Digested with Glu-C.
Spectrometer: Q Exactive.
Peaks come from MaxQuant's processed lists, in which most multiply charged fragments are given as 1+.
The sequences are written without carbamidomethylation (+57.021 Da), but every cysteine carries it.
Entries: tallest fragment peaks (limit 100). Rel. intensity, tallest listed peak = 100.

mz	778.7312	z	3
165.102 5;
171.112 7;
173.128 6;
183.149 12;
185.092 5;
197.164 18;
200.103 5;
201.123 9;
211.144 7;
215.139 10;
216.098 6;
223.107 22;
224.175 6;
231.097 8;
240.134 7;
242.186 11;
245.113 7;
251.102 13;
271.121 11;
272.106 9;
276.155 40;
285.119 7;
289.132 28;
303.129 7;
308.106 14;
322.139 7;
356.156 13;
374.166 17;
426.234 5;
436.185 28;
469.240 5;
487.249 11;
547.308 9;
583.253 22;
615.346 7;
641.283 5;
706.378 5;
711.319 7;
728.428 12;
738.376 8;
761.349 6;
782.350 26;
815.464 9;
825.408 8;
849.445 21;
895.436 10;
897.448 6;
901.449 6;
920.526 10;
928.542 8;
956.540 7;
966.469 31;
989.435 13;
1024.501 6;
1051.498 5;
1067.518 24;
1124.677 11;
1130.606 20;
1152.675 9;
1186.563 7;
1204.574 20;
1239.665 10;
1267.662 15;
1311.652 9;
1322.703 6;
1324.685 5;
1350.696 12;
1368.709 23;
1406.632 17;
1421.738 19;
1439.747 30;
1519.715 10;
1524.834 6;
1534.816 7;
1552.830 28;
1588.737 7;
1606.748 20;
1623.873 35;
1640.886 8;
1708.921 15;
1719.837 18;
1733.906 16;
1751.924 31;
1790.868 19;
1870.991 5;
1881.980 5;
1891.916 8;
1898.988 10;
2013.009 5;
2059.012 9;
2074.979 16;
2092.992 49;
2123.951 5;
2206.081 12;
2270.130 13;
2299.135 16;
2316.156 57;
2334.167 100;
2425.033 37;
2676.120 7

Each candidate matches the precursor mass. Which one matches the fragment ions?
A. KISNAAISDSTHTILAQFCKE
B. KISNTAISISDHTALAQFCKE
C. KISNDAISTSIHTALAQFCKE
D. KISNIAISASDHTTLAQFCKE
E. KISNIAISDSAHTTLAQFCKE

KISNTAISISDHTALAQFCKE, listed as B. b and y ions matched to peaks: 17 for A, 31 for B, 23 for C, 17 for D and 17 for E.

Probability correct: 0.99
Ion assignments:
2334.167,p
2092.992,y19
276.155,y2
1623.873,b16
1751.924,b17
966.469,y8
1439.747,b14
1552.830,b15
436.185,y3
289.132,internal CK
782.350,y6
1067.518,y9
1368.709,b13
583.253,y4
1204.574,y10
1606.748,y14
1130.606,b11
1790.868,y16
1421.738,b14-H2O
1719.837,y15
374.166,internal SNTA
1406.632,y12
2074.979,y19-H2O
1733.906,b17-H2O
1267.662,b12
308.106,internal FC
356.156,y5++
1350.696,b13-H2O
728.428,b7
2206.081,y20
242.186,b2
1519.715,y13
1239.665,a12
1898.988,b18
895.436,y7
815.464,b8
201.123,internal IS
2059.012,b19
928.542,b9
1891.916,y17
285.119,internal SNT-H2O
1186.563,y10-H2O
303.129,internal SNT
1534.816,b15-H2O
1588.737,y14-H2O
615.346,b6
173.128,internal IS-CO
1524.834,a15
216.098,internal NT
224.175,b2-H2O
1881.980,b18-NH3
426.234,b4-NH3
200.103,internal AQ
1870.991,a18